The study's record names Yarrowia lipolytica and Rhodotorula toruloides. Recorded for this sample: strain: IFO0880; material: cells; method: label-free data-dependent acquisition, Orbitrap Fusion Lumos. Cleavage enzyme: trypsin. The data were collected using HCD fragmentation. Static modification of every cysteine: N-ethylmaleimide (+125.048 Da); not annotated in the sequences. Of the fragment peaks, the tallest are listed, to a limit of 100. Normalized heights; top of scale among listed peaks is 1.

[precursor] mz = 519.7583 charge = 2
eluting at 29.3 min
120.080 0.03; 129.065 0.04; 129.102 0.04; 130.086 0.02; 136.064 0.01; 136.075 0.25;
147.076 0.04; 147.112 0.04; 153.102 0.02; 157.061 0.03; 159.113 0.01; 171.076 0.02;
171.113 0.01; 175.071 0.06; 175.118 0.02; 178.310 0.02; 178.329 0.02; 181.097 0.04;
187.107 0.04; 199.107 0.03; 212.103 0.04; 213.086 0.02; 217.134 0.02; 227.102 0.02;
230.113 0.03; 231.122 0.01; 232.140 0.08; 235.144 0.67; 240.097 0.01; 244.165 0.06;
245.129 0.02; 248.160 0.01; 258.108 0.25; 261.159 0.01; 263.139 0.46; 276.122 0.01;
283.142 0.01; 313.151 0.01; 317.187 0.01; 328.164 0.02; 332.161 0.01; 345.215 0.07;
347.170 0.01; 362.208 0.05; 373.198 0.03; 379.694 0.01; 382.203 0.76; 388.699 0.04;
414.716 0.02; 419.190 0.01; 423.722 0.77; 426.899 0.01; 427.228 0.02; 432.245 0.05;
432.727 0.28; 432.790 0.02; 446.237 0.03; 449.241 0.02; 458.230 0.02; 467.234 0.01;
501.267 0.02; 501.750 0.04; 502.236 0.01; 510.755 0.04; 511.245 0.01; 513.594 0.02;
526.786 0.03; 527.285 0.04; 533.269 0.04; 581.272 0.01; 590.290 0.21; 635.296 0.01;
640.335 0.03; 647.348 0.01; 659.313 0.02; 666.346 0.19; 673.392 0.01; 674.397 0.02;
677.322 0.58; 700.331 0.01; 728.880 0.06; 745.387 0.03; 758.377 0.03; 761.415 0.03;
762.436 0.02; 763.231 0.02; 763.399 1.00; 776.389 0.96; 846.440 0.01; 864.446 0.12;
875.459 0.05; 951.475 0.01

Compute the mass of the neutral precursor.
Evaluating 2 × (m/z − 1.00728) gives 1037.502 Da.

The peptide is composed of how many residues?
The peptide is 10 residues long.

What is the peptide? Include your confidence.
SSTPFSSPTK (99%)

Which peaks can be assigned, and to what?
y7 at 763.399, y8-H2O++ at 423.722, y7++ at 382.203, y8++ at 432.727, b3-H2O at 258.108, y6 at 666.346, y8 at 864.446, y3 at 345.215, b2 at 175.071, y4 at 432.245, y1 at 147.112, a2 at 147.076, precursor-H2O++ at 510.755, y1-H2O at 129.102, internal-TP-H2O at 181.097, internal-TP at 199.107, b2-H2O at 157.061, Imm-F at 120.080, y7-H2O at 745.387, y7-H2O++ at 373.198, internal-PF at 245.129, internal-PF-CO at 217.134, y1-NH3 at 130.086, y5-H2O at 501.267, precursor-NH3++ at 511.245, y9-H2O++ at 467.234, b3 at 276.122, y2 at 248.160, internal-PFS at 332.161, internal-PFSS at 419.190, y8-H2O at 846.440, y9 at 951.475, internal-TP-CO at 171.113
Further peaks fit a co-eluting peptide: YVVSGSVDGR [z=2] - y1 at 175.118, y2 at 232.140, b2 at 263.139, y3 at 347.170, b3 at 362.208, y4 at 446.237, b4 at 449.241, y5 at 533.269, y6 at 590.290, y7 at 677.322, y8 at 776.389, y9 at 875.459